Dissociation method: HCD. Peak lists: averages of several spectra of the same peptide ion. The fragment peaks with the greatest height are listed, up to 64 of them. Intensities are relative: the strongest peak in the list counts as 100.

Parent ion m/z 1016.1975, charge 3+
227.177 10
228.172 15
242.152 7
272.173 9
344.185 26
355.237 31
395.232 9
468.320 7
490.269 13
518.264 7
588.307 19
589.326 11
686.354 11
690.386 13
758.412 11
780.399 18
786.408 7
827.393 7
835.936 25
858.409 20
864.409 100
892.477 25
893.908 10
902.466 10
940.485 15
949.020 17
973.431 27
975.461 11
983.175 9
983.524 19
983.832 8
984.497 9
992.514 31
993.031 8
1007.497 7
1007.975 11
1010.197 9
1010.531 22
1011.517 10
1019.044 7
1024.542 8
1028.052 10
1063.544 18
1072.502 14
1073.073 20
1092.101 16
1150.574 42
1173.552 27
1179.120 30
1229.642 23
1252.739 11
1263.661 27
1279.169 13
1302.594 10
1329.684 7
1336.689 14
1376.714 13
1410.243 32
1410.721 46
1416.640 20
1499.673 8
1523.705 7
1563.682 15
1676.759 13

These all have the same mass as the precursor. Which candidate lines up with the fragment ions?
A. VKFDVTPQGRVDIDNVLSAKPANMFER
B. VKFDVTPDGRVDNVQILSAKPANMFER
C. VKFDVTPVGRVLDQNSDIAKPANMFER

VKFDVTPDGRVDNVQILSAKPANMFER (B). Totals of matched b and y ions: 18 for A, 20 for B and 14 for C.

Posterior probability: 99%
Annotated peaks: 864.409 y7, 992.514 y8, 1063.544 y9, 1150.574 y10, 1263.661 y11, 1073.073 y19(2+), 1179.120 y21(2+), 1229.642 y22(2+), 1279.169 y23(2+), 1336.689 y24(2+), 940.485 y25(3+), 983.175 y26(3+), 228.172 b2, 490.269 b4, 690.386 b6, 902.466 b8, 1329.684 b12, 835.936 b15(2+), 892.477 b16(2+), 949.020 b17(2+), 1028.052 b19(2+), 1092.101 b20(2+), 983.524 b18-H2O(2+), 1019.044 b19-H2O(2+), 1010.197 p-H2O(3+), 1010.531 p-NH3(3+), 227.177 IL internal, 242.152 QI internal, 355.237 QIL internal